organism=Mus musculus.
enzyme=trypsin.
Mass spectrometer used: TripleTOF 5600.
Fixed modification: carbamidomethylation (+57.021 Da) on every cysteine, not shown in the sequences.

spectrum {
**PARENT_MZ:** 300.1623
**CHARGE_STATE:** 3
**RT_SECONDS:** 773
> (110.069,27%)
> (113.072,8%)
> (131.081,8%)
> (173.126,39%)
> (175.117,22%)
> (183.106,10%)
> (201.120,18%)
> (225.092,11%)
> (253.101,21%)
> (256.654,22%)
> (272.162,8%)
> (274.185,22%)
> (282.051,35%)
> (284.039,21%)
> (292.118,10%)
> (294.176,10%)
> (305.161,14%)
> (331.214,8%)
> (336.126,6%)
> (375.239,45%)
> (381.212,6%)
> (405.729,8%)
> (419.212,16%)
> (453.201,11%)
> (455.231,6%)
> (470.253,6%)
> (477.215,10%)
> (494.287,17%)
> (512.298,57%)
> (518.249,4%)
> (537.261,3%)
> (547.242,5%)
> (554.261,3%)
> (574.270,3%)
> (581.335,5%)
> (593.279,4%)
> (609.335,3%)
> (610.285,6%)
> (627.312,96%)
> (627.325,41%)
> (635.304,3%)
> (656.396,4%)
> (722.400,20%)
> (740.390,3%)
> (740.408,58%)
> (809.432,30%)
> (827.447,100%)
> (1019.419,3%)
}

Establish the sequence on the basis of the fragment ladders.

The 3+ precursor ion, m/z 300.1623, has neutral mass 897.465 Da.

y ions read from the C-terminal end; the starting point is water plus a proton (19.018):
y1 175.117: +156.099 = R
y2 274.185: +99.068 = V
y3 375.239: +101.054 = T
y4 512.298: +137.059 = H
y5 627.325: +115.027 = D
y6 740.408: +113.083 = L/I
y7 827.447: +87.039 = S
Intact peptide (MH+) less the final y ion: 71.03 = A

The spectrum matches ASLDHTVR, whose calculated mass is 897.467 Da. Telling L from I takes more than these masses.

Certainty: 99%
Ions assigned: 175.117 y1, 274.185 y2, 375.239 y3, 512.298 y4, 256.654 y4++, 627.325 y5, 740.408 y6, 827.447 y7, 272.162 b3, 494.287 y4-H2O, 610.285 y5-NH3, 305.161 y5-H2O++, 722.400 y6-H2O, 809.432 y7-H2O, 131.081 a2, 110.069 H immonium